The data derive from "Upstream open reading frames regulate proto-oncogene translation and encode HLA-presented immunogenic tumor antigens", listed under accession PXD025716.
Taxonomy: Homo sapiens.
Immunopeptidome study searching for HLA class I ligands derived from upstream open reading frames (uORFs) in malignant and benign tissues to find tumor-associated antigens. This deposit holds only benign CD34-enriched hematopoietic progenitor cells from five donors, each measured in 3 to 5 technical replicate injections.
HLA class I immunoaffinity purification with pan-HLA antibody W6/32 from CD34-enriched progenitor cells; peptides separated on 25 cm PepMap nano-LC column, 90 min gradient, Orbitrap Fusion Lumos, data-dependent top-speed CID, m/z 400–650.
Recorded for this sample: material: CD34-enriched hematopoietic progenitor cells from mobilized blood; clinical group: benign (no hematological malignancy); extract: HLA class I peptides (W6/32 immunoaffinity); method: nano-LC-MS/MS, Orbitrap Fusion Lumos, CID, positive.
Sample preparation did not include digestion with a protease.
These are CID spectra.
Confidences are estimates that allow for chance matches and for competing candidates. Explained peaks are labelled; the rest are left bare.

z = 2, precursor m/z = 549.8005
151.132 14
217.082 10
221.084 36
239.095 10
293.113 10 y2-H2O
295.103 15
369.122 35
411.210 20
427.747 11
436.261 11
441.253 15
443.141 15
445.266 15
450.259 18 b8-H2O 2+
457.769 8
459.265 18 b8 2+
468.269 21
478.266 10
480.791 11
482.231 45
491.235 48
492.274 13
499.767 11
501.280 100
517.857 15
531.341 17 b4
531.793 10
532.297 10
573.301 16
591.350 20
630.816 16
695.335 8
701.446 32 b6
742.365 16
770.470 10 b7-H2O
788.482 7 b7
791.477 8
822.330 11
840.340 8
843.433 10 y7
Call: VRFKGLSEY, probability 0.99
Molecular formula: C51H79N13O14; Calculated mass: 1097.5869 Da; Error: -0.5 ppm; Cleavages seen: 5 of 8; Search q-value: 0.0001; Measured neutral mass: 1097.586 Da